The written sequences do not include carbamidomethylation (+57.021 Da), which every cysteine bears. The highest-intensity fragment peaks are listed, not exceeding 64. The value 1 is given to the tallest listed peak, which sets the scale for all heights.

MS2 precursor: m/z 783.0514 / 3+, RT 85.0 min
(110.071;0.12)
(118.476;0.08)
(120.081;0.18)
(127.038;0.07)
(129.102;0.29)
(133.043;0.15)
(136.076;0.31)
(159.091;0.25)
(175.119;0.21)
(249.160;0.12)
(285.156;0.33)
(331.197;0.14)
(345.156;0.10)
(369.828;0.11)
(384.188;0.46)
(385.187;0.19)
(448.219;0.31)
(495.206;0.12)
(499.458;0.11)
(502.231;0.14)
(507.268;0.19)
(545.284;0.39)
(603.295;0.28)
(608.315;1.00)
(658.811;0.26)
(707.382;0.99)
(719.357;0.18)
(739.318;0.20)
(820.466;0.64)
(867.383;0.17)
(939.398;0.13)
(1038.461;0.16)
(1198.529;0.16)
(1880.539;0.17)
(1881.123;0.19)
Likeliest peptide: GVQYIDFSPNENYLVTFNAR (90%)
Modified residues: none
Calculated mass: 2346.1281 Da
Bonds covered: 8 of 19
Source protein: Eukaryotic translation initiation factor 3 subunit B (LSAA_1571, A0A7R8CAV8)
Location: 249-268
Precursor neutral mass: 2346.132 Da
Residues whose order the peaks leave open: G1-Q3, I5-S8, P9-Y13, F17-A19
Fragment assignments:
(110.071;0.12) unassigned
(118.476;0.08) unassigned
(120.081;0.18) Imm-F
(127.038;0.07) unassigned
(129.102;0.29) a2
(133.043;0.15) unassigned
(136.076;0.31) Imm-Y
(159.091;0.25) unassigned
(175.119;0.21) y1
(249.160;0.12) unassigned
(285.156;0.33) b3
(331.197;0.14) unassigned
(345.156;0.10) unassigned
(369.828;0.11) unassigned
(384.188;0.46) unassigned
(385.187;0.19) unassigned
(448.219;0.31) b4
(495.206;0.12) unassigned
(499.458;0.11) unassigned
(502.231;0.14) unassigned
(507.268;0.19) y4
(545.284;0.39) unassigned
(603.295;0.28) unassigned
(608.315;1.00) y5
(658.811;0.26) unassigned
(707.382;0.99) y6
(719.357;0.18) y12++
(739.318;0.20) unassigned
(820.466;0.64) y7
(867.383;0.17) unassigned
(939.398;0.13) unassigned
(1038.461;0.16) unassigned
(1198.529;0.16) unassigned
(1880.539;0.17) unassigned
(1881.123;0.19) unassigned

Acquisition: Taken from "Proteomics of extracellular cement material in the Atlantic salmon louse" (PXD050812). The sample originates from Lepeophtheirus salmonis. Digestion enzyme: trypsin. How were the spectra acquired? On Orbitrap Eclipse, using HCD.